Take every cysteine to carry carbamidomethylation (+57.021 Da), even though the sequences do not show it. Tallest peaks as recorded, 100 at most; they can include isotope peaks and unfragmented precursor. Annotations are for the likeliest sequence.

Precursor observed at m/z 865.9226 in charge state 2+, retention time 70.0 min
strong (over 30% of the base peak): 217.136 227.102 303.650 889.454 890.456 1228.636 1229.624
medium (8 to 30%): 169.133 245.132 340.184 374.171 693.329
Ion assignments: 1228.636 is y11; 889.454 is y8; 890.456 is y8 M+1; 217.136 is a2; 227.102 is int. EP; 245.132 is b2; 693.329 is y6; 374.171 is b3; 340.184 is int. PEL
Likeliest peptide: IMEEPELPVSATCVR (fairly confident, 90%)
Mods: only the fixed ones
Elemental formula: C73H123N19O25S2
Calculated monoisotopic mass: 1729.8379 Da
Intensity explained: 79%
Bond coverage: 5 of 14
Protein: Aspartate-semialdehyde dehydrogenase (asd, P10539)

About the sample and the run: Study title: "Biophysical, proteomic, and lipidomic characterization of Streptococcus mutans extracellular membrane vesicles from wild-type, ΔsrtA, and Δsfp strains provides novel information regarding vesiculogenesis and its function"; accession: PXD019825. Sampled organism(s): Streptococcus mutans serotype C. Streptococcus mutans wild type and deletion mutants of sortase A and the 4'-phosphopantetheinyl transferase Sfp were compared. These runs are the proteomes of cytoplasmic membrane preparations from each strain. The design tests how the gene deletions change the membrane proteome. Digestion: trypsin. Which instrument? Q Exactive HF.